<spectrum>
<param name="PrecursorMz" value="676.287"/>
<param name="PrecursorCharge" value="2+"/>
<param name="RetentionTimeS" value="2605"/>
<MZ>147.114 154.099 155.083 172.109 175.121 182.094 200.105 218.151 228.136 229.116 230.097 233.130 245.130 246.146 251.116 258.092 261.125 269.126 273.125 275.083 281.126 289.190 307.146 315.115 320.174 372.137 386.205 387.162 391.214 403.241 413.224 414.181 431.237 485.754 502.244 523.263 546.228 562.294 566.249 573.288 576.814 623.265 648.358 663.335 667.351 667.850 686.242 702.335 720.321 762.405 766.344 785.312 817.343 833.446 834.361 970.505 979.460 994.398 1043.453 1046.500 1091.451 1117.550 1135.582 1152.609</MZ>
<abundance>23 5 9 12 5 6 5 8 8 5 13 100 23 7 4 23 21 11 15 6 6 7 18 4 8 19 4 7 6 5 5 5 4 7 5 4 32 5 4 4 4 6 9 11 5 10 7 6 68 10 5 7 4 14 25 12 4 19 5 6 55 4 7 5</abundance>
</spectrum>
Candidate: PYPC[Carbamidomethyl]NPGC[Carbamidomethyl]VC[Carbamidomethyl]K
Reliability: 0.99
Molecular formula: C56H86N16O17S3 | Share of listed intensity explained: 61% | Bond coverage: 8 of 10 | Neutral mass: 1350.559 Da | Residues whose order the peaks leave open: P1-Y2, C8-V9
Fragment annotation:
y1 147.114
y2 307.146
y4 566.249
y5 623.265
y6 720.321
y7 834.361
y8 994.398
y9 1091.451
y9^2 546.228
b2 261.125
y7-17 817.343
a2 233.130
int(PG) 155.083
int(PC[Carbamidomethyl]-28) 230.097
int(PC[Carbamidomethyl]) 258.092
int(NPG) 269.126
int(C[Carbamidomethyl]N) 275.083
int(PGC[Carbamidomethyl]) 315.115
int(PC[Carbamidomethyl]N) 372.137
int(PGC[Carbamidomethyl]V) 414.181
int(PC[Carbamidomethyl]NPGC[Carbamidomethyl]) 686.242

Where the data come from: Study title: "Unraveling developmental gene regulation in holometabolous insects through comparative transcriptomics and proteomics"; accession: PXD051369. The sample was obtained from Bombyx mori. The sample: material: whole animal; time: egg, freshly laid (white); stage: egg. Digestion was done with trypsin. MS instrument: Orbitrap Exploris 480 | fragmentation: HCD.